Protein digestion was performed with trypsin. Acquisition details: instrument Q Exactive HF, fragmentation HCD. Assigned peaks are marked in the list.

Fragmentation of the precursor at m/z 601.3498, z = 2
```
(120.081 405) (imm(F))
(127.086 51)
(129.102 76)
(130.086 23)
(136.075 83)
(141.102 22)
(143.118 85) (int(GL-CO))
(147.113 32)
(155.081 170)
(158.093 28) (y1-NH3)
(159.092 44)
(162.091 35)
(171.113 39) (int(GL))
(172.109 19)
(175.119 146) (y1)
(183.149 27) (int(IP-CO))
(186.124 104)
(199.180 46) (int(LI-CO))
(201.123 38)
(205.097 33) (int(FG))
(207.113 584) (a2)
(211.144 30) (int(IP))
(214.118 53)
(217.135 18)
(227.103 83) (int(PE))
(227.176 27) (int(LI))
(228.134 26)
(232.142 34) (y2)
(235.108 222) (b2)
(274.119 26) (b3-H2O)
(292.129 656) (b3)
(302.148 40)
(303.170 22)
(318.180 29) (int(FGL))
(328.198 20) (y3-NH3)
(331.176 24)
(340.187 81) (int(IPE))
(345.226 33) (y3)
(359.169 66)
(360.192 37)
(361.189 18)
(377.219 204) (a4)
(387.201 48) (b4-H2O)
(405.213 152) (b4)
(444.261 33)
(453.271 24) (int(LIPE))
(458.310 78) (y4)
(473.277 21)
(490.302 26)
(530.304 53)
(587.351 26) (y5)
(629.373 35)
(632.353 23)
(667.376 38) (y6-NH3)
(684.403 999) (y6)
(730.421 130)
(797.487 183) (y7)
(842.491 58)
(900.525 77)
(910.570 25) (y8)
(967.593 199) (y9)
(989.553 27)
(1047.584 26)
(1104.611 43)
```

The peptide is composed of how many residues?
Residues: 11.

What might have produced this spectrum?
SFGLIPEIIGR
Estimated probability: 0.99
Alternative assignments: -
Apparently also in the isolation window: NVFPIWTLGR/2 at m/z 601.84, with b2 214.118, b3 361.189, y5 632.353, y7 842.491, y8 989.553